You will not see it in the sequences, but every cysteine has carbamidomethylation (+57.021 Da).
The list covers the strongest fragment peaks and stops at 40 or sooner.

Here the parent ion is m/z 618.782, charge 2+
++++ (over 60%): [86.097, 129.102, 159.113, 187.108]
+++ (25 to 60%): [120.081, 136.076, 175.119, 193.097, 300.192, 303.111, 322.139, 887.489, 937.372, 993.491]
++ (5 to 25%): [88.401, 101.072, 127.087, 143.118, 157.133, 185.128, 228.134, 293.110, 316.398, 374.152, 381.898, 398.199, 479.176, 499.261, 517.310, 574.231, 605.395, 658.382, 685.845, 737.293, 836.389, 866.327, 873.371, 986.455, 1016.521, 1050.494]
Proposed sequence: SVLAEYAEAHM[+15.9949] (confidence 95%)
Elemental formula: C53H81N13O19S
Share of listed intensity explained: 52%
Cleavages seen: 7 of 10
Stretches of unproven order: S1-V2, A7-E8, H10-M11
Fragment ions: 86.097 immonium L/I; 136.076 immonium Y; 157.133 int. LA-CO; 159.113 a2; 185.128 int. LA; 187.108 b2; 300.192 b3; 303.111 y2; 374.152 y3; 574.231 y5; 737.293 y6; 866.327 y7; 873.371 y8-CH4SO; 937.372 y8; 986.455 y9-CH4SO

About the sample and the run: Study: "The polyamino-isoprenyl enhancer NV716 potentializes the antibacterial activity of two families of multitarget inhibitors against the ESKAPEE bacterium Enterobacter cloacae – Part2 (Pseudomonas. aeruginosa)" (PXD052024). Organism of origin: Pseudomonas aeruginosa BWHPSA046. The sample: strain: PAO1; material: total cell lysate; extract: streptavidin enrichment of desthiobiotin-clicked proteins. The sample was digested using trypsin. What were the spectra measured on? Q Exactive Plus. The software merged each recognised isotope cluster into one peak at charge 1.